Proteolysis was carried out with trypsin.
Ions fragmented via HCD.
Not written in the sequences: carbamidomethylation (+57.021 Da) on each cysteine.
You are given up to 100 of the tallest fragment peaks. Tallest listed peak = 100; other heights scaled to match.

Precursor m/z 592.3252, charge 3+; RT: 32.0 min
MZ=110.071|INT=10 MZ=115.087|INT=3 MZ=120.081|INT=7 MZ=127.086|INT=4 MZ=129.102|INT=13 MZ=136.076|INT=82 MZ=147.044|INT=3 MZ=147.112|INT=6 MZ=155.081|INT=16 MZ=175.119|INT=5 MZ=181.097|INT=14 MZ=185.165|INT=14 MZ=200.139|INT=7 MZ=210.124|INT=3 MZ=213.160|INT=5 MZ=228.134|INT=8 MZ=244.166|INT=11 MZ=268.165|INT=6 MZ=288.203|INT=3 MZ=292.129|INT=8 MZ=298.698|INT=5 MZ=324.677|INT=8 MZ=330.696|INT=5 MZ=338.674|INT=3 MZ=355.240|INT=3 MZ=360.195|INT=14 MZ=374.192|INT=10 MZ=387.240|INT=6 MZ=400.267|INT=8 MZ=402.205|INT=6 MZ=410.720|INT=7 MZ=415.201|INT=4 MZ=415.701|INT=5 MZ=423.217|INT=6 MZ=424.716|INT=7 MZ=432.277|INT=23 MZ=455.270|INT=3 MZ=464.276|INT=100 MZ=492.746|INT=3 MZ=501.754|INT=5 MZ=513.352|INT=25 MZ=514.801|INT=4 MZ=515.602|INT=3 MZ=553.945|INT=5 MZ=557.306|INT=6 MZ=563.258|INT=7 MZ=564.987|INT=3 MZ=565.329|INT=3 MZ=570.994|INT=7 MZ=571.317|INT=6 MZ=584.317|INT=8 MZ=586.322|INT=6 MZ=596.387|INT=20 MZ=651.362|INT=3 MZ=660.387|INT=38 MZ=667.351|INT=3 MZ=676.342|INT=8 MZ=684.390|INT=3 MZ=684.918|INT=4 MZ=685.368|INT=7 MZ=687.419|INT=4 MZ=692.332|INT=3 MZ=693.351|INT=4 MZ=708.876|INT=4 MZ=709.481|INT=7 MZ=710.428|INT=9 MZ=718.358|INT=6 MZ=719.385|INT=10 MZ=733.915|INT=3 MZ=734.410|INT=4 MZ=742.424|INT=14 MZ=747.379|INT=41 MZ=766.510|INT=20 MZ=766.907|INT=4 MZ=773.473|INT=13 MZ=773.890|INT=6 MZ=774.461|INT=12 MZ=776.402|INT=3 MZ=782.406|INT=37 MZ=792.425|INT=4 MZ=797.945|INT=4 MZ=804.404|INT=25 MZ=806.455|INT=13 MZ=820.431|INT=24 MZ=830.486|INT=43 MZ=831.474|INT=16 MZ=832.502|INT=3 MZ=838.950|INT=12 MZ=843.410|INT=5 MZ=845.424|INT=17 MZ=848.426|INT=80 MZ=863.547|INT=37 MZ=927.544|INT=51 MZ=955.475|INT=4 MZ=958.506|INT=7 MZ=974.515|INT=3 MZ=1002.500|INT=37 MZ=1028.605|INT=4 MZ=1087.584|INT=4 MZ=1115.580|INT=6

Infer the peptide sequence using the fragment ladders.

From precursor m/z 592.3252 and charge 3+, the neutral mass comes to 1773.954 Da.

y ions, from the C-terminus, starting at water plus a proton (19.018):
y1 147.112: +128.094 = K
y2 244.166: +97.054 = P
y3 400.267: +156.101 = R
y4 513.352: +113.085 = L/I
y5 660.387: +147.035 = M(+15.99)
y6 773.473: +113.086 = L/I
y7 830.486: +57.013 = G
y8 927.544: +97.058 = P
From the final y ion to the full peptide (MH+): 847.42 = an unresolved gap

b-ion ladder, read starting at the N-terminus, from a single proton (1.007):
b2 292.129: +291.122 = a gap that fits Q + Y (order open)
b4 563.258: +271.129 = a gap that fits D + R (order open)
b5 676.342: +113.084 = L/I
b6 747.379: +71.037 = A
b7 848.426: +101.047 = T
b9 1002.500: +154.074 = a gap that fits G + P (order open)
b10 1115.580: +113.080 = L/I

Together the steps give [gap 291.122][gap 271.129]LATPGLM[Oxidation]LRPK, with each open stretch written as its mass. Each L may be isoleucine.

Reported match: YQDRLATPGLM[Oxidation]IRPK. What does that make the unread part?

291.122 Da is YQ, whose residues add up to 291.122.
271.129 Da is DR, whose residues add up to 271.128.
Total: 1773.956 Da calculated, 1773.954 Da from the precursor.

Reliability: 0.99
Annotation:
  147.112 y1
  244.166 y2
  400.267 y3
  513.352 y4
  660.387 y5
  330.696 y5^2+
  773.473 y6
  387.240 y6^2+
  830.486 y7
  927.544 y8
  464.276 y8^2+
  514.801 y9^2+
  684.918 y12^2+
  742.424 y13^2+
  806.455 y14^2+
  292.129 b2
  563.258 b4
  676.342 b5
  338.674 b5^2+
  747.379 b6
  374.192 b6^2+
  848.426 b7
  424.716 b7^2+
  1002.500 b9
  501.754 b9^2+
  1115.580 b10
  129.102 y1-H2O
  596.387 y5-CH4SO
  298.698 y5-CH4SO^2+
  355.240 y6-CH4SO^2+
  863.547 y8-CH4SO
  432.277 y8-CH4SO^2+
  710.428 y13-CH4SO^2+
  733.915 y13-NH3^2+
  797.945 y14-NH3^2+
  492.746 b9-H2O^2+
  719.385 a6
  820.431 a7
  1087.584 a10
  570.994 p-CH4SO^3+
  586.322 p-H2O^3+
  127.086 PG-CO internal
  155.081 PG internal
  268.165 PGL internal
  415.201 PGLM[Oxidation] internal
  684.390 PGLM[Oxidation]IR internal
  136.076 Y immonium